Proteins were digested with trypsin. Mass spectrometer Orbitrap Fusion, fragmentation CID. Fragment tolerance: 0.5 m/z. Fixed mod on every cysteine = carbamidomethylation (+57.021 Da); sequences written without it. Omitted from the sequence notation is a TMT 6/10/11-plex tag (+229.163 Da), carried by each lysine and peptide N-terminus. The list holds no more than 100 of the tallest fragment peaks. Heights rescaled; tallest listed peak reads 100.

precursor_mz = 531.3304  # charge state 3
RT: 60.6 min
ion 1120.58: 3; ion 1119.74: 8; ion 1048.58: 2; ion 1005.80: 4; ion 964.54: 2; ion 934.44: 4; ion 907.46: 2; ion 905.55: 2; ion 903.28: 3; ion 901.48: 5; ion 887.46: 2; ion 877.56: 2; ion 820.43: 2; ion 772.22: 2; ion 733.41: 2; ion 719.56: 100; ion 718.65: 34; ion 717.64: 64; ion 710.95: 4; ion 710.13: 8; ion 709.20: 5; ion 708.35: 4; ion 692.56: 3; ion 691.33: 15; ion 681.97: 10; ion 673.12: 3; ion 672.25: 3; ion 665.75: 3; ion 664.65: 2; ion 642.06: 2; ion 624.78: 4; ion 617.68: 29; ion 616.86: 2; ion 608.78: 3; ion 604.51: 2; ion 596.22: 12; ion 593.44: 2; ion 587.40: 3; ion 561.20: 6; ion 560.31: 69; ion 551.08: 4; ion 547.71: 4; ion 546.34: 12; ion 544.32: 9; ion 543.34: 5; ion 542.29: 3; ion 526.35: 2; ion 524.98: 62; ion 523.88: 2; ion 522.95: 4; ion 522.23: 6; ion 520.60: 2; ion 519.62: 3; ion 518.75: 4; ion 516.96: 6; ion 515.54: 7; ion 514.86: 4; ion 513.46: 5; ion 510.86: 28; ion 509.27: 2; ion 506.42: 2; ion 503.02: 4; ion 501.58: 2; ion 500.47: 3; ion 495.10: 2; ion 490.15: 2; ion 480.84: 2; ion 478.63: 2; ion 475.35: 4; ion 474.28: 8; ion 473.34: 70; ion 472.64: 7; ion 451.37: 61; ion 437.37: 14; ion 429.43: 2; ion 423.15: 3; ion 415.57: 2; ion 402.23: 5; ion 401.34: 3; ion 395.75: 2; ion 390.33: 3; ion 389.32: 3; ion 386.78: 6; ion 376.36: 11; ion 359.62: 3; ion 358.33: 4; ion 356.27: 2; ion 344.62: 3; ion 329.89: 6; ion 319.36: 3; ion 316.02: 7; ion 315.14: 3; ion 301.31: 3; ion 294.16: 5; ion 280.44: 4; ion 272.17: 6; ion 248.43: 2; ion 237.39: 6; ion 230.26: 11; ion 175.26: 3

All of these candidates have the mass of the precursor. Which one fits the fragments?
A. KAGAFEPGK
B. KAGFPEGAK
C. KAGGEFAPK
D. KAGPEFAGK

Final answer: C, KAGGEFAPK. b and y ions matched: 10 for A, 10 for B, 23 for C and 11 for D.

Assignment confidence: secure
Peak identities: 473.34 y(2)+; 560.31 b(7)++; 524.98 b(6)++; 451.37 b(5)++; 691.33 y(4)+; 376.36 y(1)+; 544.32 y(3)+; 1119.74 b(7)+; 474.28 y(2)+ iso1; 901.48 b(5)+; 934.44 y(7)+; 587.40 b(1)+; 1120.58 b(7)+ iso1; 877.56 y(6)+; 1048.58 b(6)+; 820.43 y(5)+